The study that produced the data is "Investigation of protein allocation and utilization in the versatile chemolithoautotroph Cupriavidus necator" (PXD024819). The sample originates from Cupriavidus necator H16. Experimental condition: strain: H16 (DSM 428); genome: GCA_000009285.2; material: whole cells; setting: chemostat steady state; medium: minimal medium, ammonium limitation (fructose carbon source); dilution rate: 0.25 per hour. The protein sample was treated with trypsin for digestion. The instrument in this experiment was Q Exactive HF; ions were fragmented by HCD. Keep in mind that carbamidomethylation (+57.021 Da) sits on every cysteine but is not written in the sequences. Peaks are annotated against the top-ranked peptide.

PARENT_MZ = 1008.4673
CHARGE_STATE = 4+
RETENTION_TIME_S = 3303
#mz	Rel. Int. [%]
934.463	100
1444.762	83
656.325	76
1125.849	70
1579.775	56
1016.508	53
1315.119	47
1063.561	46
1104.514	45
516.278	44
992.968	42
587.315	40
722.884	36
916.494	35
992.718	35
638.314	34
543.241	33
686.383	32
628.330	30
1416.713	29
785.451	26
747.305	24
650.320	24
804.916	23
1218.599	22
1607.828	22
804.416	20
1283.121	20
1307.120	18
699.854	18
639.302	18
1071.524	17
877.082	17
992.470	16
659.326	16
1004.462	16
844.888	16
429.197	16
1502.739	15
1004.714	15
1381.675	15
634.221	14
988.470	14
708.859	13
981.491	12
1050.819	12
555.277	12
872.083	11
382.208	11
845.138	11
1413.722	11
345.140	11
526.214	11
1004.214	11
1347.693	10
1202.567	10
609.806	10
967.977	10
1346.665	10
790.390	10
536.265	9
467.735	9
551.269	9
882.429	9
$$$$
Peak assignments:
934.463 y8
467.735 y8++
1071.524 y9 +H
536.265 y9++
1218.599 y10 +F
1502.739 y13 +GVQ
967.977 y16++ +WFV
1016.508 y17++ +P
1315.119 y22++
877.082 y22+++
1125.849 y28+++
429.197 b4
543.241 b5 +N
656.325 b6 +L
882.429 b8 +PE
1283.121 y22-CH4SO++
526.214 b5-NH3
638.314 b6-H2O
639.302 b6-NH3
628.330 a6
992.470 p-CH4SO++++
1004.214 p-NH3++++
345.140 int. TEN
555.277 int. PTENL
634.221 int. PEMM(ox)E
747.305 int. PEMM(ox)EL
992.718 p-CH4SO++++ iso1
992.968 p-CH4SO++++ iso2
1004.462 p-NH3++++ iso1
1004.714 p-NH3++++ iso2
Best match: TPTENLPEMM(ox)ELPESM(ox)HPWFVGVQFHPEFTSTPR
Confidence: tentative
Close rivals: TPTENLPEM(ox)MELPESM(ox)HPWFVGVQFHPEFTSTPR (doubtful); TPTENLPEM(ox)M(ox)ELPESMHPWFVGVQFHPEFTSTPR (doubtful)
Protein: CTP synthase (pyrG, Q0KCE5)